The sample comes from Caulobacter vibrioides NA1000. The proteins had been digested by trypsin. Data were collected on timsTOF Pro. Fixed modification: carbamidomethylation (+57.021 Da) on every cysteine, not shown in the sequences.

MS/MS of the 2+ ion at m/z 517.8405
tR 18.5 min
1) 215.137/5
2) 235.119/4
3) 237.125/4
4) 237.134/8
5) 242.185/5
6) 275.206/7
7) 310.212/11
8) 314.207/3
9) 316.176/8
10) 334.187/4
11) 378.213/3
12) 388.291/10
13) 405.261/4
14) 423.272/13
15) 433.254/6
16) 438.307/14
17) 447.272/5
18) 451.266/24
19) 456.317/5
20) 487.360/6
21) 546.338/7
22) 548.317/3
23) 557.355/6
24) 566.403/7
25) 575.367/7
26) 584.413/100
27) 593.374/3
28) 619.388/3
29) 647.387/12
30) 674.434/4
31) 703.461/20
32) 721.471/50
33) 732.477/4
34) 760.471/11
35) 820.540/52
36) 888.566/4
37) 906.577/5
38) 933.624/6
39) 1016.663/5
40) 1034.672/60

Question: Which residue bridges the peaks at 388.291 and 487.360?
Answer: Gap of 99.069 observed, consistent with residue mass 99.068 for valine (V).

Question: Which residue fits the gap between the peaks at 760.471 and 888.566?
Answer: Peak-to-peak difference 128.095; matches lysine (K), residue mass 128.095.

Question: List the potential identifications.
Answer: TIVHPVLKK - firm

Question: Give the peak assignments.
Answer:
b2+ 215.137
int HP 235.119
int VH 237.134
int LK 242.185
y2+ 275.206
int PVL 310.212
b3+ 314.207
int VHP 334.187
y3+ 388.291
a4+ 423.272
b4-H2O+ 433.254
int PVLK 438.307
int IVHP 447.272
b4+ 451.266
y4+ 487.360
b5+ 548.317
y5+ 584.413
a6+ 619.388
b6+ 647.387
y6+ 721.471
a7+ 732.477
b7+ 760.471
y7+ 820.540
b8+ 888.566
y8+ 933.624
parent+ 1034.672

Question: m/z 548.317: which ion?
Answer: That's b5+ at m/z 548.317, in other words the first 5 residues (TIVHP), charge 1+.